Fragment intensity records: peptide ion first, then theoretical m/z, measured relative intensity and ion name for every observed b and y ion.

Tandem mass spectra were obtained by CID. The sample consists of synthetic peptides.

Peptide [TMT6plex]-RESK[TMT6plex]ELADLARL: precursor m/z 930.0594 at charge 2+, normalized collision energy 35
  359.2401 15 (y3)
  386.2713 5 (b1)
  472.3242 62 (y4)
  515.3139 4 (b2)
  587.3511 5 (y5)
  601.3689 1 (b6(2+))
  629.3900 2 (y9(2+))
  636.8875 1 (b7(2+))
  658.3882 5 (y6)
  672.9061 2 (y10(2+))
  694.4009 34 (b8(2+))
  737.4274 1 (y11(2+))
  750.9429 3 (b9(2+))
  771.4723 23 (y7)
  786.4615 6 (b10(2+))
  864.5121 100 (b11(2+))
  900.5149 41 (y8)
  959.6038 3 (b4)
  1088.6465 16 (b5)
  1201.7305 2 (b6)
  1257.7728 1 (y9)
  1272.7676 4 (b7)
  1344.8048 9 (y10)
  1387.7946 89 (b8)
  1473.8474 4 (y11)
  1500.8787 1 (b9)
  1571.9158 2 (b10)

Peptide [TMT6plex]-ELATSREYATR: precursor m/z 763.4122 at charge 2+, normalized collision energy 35
  276.1666 2 (y2)
  347.2037 4 (y3)
  359.2128 33 (b1)
  441.7250 4 (y7(2+))
  444.2610 6 (b6(2+))
  472.2969 17 (b2)
  492.2489 6 (y8(2+))
  510.2671 65 (y4)
  527.7675 4 (y9(2+))
  543.3340 15 (b3)
  584.3094 100 (y10(2+))
  590.3140 4 (b8(2+))
  625.8326 19 (b9(2+))
  639.3097 17 (y5)
  644.3817 17 (b4)
  676.3564 46 (b10(2+))
  731.4137 79 (b5)
  795.4108 4 (y6)
  882.4428 4 (y7)
  887.5148 12 (b6)
  983.4905 4 (y8)
  1016.5574 40 (b7)
  1054.5276 4 (y9)
  1167.6117 15 (y10)
  1179.6207 4 (b8)
  1250.6578 6 (b9)
  1351.7056 29 (b10)

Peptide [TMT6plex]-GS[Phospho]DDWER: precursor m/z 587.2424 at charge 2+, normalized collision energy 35
  175.1190 11 (y1)
  287.1917 6 (b1)
  303.1375 1 (y4(2+))
  304.1616 4 (y2)
  360.6510 3 (y5(2+))
  444.1502 4 (y6(2+))
  454.1900 7 (b2)
  490.2408 70 (y3)
  569.2170 100 (b3)
  605.2678 39 (y4)
  684.2439 41 (b4)
  720.2947 19 (y5)
  870.3232 7 (b5)
  887.2931 2 (y6)
  999.3658 18 (b6)

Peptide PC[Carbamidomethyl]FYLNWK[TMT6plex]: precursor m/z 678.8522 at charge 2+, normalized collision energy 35
  258.0907 25 (b2)
  376.2757 100 (y1)
  405.1591 26 (b3)
  476.7763 7 (y5(2+))
  550.3105 6 (y6(2+))
  562.3550 86 (y2)
  568.2224 36 (b4)
  630.3259 15 (y7(2+))
  681.3065 2 (b5)
  789.4821 50 (y4)
  795.3494 23 (b6)
  952.5453 39 (y5)
  981.4287 17 (b7)
  1099.6138 45 (y6)
  1259.6444 2 (y7)

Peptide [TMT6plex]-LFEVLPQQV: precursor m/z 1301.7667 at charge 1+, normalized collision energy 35
  471.2562 3 (y4)
  490.3227 6 (b2)
  619.3653 32 (b3)
  718.4337 46 (b4)
  831.5178 100 (b5)
  928.5705 3 (b6)
  959.5197 2 (y8)
  1056.6292 9 (b7)
  1184.6876 32 (b8)

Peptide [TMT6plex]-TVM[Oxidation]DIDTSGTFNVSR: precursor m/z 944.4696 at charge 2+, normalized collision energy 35
  331.2179 7 (b1)
  430.2863 9 (b2)
  475.2623 3 (y4)
  577.3217 3 (b3)
  622.3307 5 (y5)
  692.3486 31 (b4)
  723.3784 5 (y6)
  729.8301 1 (y13(2+))
  780.3999 8 (y7)
  805.4327 8 (b5)
  867.4319 9 (y8)
  920.4597 44 (b6)
  968.4796 100 (y9)
  1021.5073 3 (b7)
  1083.5065 17 (y10)
  1108.5393 3 (b8)
  1165.5608 4 (b9)
  1196.5906 61 (y11)
  1266.6085 3 (b10)
  1311.6176 9 (y12)
  1413.6769 2 (b11)
  1458.6530 6 (y13)
  1527.7198 2 (b12)
  1557.7213 4 (y14)
  1626.7882 1 (b13)
  1713.8203 3 (b14)

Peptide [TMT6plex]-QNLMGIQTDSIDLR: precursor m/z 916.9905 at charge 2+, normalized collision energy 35
  288.2030 49 (y2)
  358.2288 8 (b1)
  403.2299 3 (y3)
  472.2717 13 (b2)
  559.2960 23 (y10(2+))
  585.3558 21 (b3)
  603.3461 55 (y5)
  716.3962 25 (b4)
  718.3730 4 (y6)
  773.4177 19 (b5)
  819.4207 7 (y7)
  886.5018 29 (b6)
  947.4792 9 (y8)
  1014.5604 14 (b7)
  1060.5634 9 (y9)
  1115.6080 5 (b8)
  1117.5848 25 (y10)
  1230.6350 65 (b9)
  1248.6252 18 (y11)
  1317.6670 4 (b10)
  1361.7094 6 (y12)
  1430.7511 5 (b11)
  1475.7522 14 (y13)
  1545.7781 100 (b12)
  1658.8621 10 (b13)

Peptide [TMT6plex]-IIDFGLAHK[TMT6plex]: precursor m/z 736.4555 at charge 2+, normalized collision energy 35
  343.2543 22 (b1)
  376.2757 31 (y1)
  377.7423 6 (y5(2+))
  456.3383 15 (b2)
  508.7899 4 (y7(2+))
  513.3347 34 (y2)
  548.8213 2 (b8(2+))
  565.3320 4 (y8(2+))
  571.3653 100 (b3)
  584.3718 26 (y3)
  697.4558 7 (y4)
  718.4337 21 (b4)
  754.4773 19 (y5)
  775.4551 12 (b5)
  888.5392 20 (b6)
  901.5457 85 (y6)
  959.5764 33 (b7)
  1016.5726 27 (y7)
  1096.6353 20 (b8)
  1129.6567 32 (y8)

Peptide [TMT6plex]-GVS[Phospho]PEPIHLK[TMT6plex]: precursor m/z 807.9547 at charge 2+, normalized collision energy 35
  287.1917 4 (b1)
  376.2757 25 (y1)
  386.2601 8 (b2)
  489.3598 10 (y2)
  531.8291 1 (y7(2+))
  553.2584 11 (b3)
  563.7784 1 (b8(2+))
  620.3204 7 (b9(2+))
  626.4187 14 (y3)
  650.3112 2 (b4)
  739.5027 3 (y4)
  779.3538 25 (b5)
  836.5555 30 (y5)
  876.4066 1 (b6)
  965.5981 2 (y6)
  989.4906 7 (b7)
  1062.6509 100 (y7)
  1126.5496 6 (b8)
  1229.6493 1 (y8)
  1239.6337 9 (b9)